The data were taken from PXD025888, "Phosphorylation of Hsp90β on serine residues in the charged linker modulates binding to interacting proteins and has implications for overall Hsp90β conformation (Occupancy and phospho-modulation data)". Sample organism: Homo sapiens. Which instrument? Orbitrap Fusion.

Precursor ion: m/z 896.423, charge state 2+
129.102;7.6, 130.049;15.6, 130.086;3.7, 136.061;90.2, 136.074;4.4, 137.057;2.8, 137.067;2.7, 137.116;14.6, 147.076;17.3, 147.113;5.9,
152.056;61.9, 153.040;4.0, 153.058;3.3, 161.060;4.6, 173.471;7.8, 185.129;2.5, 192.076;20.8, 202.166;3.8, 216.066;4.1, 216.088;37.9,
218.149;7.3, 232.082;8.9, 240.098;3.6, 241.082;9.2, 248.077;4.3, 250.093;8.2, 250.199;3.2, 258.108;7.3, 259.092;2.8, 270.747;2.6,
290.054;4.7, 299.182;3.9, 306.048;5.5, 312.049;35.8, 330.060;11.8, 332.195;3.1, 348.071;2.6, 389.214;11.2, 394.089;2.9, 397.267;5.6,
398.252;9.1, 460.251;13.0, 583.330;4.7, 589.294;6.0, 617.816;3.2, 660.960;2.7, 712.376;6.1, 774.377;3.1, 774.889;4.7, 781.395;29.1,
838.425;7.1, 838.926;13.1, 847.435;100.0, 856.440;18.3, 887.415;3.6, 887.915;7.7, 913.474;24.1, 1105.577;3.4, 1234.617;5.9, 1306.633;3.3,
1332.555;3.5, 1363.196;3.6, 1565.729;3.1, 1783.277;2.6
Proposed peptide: RAAVGQES[Phospho]PGGLEAGNAK - 0.98
Calculated mass: 1790.8312 Da; Share of listed intensity explained: 37%; Cleavages seen: 11 of 17; Protein: Sister chromatid cohesion protein PDS5 homolog A (PDS5A, Q29RF7); Protein positions: 1298-1315; Organism: Homo sapiens; Observed mass: 1790.831 Da; Order not shown by the fragments: R1-A3, G5-Q6, P9-L12
Fragment ions: 147.113 y1 +K; 218.149 y2 +A; 332.195 y3 +N; 389.214 y4 +G; 460.251 y5 +A; 589.294 y6 +E; 913.474 y10; 299.182 b3 +RAA; 398.252 b4 +V; 583.330 b6 +GQ; 712.376 b7 +E; 129.102 y1-H2O; 130.086 y1-NH3; 781.395 b8-H3PO4; 1105.577 b12-H3PO4; 1234.617 b13-H3PO4; 617.816 b13-H3PO4++; 774.377 b17-H3PO4++; 847.435 precursor-H3PO4++; 887.415 precursor-H2O++; 887.915 precursor-NH3++; 240.098 internal EAG-H2O; 258.108 internal EAG; 774.889 b17-H3PO4++ isotope